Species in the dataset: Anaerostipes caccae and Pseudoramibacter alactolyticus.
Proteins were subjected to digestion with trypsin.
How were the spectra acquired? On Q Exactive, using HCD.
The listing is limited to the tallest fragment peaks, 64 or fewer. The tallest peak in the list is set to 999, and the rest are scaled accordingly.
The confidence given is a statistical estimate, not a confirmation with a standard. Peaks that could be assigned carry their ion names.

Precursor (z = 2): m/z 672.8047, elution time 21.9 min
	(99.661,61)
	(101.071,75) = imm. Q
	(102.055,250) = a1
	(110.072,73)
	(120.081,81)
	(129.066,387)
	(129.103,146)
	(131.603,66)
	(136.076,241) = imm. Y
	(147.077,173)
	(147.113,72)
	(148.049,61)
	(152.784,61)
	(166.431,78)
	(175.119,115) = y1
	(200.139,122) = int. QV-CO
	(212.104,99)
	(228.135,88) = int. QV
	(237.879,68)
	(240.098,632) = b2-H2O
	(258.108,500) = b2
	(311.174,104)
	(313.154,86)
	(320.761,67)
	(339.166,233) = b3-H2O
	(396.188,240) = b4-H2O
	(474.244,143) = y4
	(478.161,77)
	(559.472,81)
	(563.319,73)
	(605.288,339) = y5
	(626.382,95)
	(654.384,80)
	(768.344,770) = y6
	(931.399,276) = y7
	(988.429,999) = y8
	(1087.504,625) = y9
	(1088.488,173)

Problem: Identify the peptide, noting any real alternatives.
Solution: EQVGYYMNNAR (0.99)

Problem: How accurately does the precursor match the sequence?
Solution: +1.5 ppm, based on a calculated m/z of 672.8037.